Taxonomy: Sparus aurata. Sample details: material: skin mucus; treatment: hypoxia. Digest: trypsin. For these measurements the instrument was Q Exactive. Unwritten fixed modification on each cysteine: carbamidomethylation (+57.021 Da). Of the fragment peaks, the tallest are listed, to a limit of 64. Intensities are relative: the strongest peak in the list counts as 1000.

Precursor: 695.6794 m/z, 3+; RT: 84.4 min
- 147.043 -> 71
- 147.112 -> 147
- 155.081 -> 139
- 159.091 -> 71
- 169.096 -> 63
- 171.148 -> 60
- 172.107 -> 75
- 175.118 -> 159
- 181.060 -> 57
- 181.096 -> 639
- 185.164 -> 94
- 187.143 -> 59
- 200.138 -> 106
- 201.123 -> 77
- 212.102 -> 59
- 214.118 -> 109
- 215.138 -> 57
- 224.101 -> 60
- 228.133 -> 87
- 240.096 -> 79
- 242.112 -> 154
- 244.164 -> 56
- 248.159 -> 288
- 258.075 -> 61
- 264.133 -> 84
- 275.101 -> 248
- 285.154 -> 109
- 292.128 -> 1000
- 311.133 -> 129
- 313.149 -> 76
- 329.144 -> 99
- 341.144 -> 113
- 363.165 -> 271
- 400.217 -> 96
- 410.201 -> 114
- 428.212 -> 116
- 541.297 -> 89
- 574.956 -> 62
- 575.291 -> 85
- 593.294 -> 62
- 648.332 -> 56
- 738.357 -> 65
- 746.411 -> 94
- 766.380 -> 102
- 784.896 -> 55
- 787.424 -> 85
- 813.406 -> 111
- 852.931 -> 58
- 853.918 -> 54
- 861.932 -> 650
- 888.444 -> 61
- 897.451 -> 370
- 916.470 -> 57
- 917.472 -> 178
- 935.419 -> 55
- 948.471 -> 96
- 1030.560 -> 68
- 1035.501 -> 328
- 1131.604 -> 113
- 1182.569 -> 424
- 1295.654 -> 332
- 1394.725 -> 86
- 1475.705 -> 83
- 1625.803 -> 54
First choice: YQAPGSSVLFSSNLRDDTK
Probability correct: 99%
Other candidates: none close
Calculated monoisotopic mass: 2084.0174 Da
Precursor error: -0.5 ppm
Share of listed intensity explained: 56%
Bond coverage: 11 of 18
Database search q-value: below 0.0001
Residues the ladder does not order: Y1-Q2, S12-D17
Annotated peaks:
147.112 y1
248.159 y2
948.471 y8
1035.501 y9
1182.569 y10
1295.654 y11
648.332 y11++
1394.725 y12
784.896 y14++
1625.803 y15
813.406 y15++
574.956 y16+++
897.451 y17++
292.128 b2
363.165 b3
888.444 y17-H2O++
275.101 b2-NH3
264.133 a2
155.081 internal PG
169.096 internal AP
200.138 internal NL-CO
224.101 internal PGS-H2O
228.133 internal NL
242.112 internal PGS
313.149 internal APGS
329.144 internal PGSS
428.212 internal PGSSV
541.297 internal PGSSVL
575.291 y16+++ M+1